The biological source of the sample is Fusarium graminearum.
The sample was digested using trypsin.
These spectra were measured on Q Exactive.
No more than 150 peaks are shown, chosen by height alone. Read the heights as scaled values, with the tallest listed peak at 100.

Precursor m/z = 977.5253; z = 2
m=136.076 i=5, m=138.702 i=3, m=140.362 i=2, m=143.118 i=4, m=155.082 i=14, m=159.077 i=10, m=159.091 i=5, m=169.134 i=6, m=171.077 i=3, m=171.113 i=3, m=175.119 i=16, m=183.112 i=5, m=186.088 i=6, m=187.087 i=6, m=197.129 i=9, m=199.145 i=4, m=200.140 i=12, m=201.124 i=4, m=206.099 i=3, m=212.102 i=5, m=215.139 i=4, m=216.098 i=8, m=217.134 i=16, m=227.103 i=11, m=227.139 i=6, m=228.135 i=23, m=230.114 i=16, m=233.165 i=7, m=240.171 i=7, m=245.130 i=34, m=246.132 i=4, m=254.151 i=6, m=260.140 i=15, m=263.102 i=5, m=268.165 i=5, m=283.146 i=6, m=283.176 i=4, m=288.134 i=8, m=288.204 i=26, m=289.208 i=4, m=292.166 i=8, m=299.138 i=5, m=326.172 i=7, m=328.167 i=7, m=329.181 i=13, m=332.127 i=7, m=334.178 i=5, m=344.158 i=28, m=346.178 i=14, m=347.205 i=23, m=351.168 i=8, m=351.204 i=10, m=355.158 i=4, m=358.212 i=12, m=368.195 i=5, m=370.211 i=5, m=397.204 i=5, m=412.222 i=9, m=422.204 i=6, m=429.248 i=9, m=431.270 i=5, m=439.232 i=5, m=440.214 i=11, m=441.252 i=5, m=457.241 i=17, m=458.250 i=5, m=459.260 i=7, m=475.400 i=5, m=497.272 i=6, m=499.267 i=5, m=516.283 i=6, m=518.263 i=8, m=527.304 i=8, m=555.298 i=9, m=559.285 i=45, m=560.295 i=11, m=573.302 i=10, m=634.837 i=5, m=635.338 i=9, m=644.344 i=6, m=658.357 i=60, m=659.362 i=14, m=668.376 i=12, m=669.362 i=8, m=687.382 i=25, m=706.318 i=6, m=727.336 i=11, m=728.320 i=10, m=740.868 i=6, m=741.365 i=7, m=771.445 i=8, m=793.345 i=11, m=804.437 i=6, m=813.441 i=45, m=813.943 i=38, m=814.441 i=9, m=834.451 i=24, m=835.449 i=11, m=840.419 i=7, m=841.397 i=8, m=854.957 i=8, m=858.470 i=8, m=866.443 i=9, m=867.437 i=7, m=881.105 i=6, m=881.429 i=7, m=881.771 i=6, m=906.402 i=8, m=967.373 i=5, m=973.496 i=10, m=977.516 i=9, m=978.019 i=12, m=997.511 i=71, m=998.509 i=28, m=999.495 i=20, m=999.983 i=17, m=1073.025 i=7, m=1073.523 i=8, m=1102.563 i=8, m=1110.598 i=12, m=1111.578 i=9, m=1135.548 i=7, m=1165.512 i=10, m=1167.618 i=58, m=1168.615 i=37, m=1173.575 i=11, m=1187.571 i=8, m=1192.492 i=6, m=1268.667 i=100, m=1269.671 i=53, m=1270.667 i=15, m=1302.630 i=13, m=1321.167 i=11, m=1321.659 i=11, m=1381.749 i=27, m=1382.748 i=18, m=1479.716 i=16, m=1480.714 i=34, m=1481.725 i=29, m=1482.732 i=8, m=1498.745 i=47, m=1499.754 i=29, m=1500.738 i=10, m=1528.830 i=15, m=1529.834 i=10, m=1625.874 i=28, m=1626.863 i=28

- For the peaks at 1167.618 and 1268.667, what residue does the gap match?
  The gap is 101.049, which matches threonine (T), residue mass 101.048.

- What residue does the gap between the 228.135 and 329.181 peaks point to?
  Here the gap is 101.046, a match for threonine (T) with its residue mass of 101.048.

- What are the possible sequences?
  LNTPFITGIYFKPDTAR, 99%

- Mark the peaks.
  y11 = 1268.667, y8 = 997.511, y10 = 1167.618, y11 13C = 1269.671, y5 = 559.285, y14²⁺ = 813.441, y14²⁺ 13C = 813.943, y10 13C = 1168.615, int. PF = 245.130, y8 13C = 998.509, y14 = 1625.874, y12 = 1381.749, y6 = 687.382, y7 = 834.451, b2 = 228.135, y3 = 347.205, y12 13C = 1382.748, y1 = 175.119, int. PF-CO = 217.134, y11 13C2 = 1270.667, y13 = 1528.830, int. TPF = 346.178, b3 = 329.181, b6-H2O = 668.376, a2 = 200.140, y9 = 1110.598, int. PFI = 358.212, y7 13C = 835.449, y13 13C = 1529.834, b5 = 573.302, int. IT-H2O = 197.129, b5-H2O = 555.298, y14²⁺ 13C2 = 814.441, b6-NH3 = 669.362, int. NT = 216.098, b15²⁺ = 854.957, int. TPF-H2O = 328.167, int. TPFI = 459.260, b14²⁺ = 804.437, int. PFITG = 516.283, y11²⁺ = 634.837, Imm-Y = 136.076, int. GIY = 334.178, int. GI-CO = 143.118, int. PF 13C = 246.132, int. IT = 215.139, int. GI = 171.113
Probable co-eluting peptide: SAANLPVEAEDSLPWVEK (2+), giving b2 = 159.077, b3 = 230.114, b4 = 344.158, b5 = 457.241, y5 = 658.357, y6 = 771.445, y7 = 858.470, y8 = 973.496, y10 = 1173.575, y11 = 1302.630, y13 = 1498.745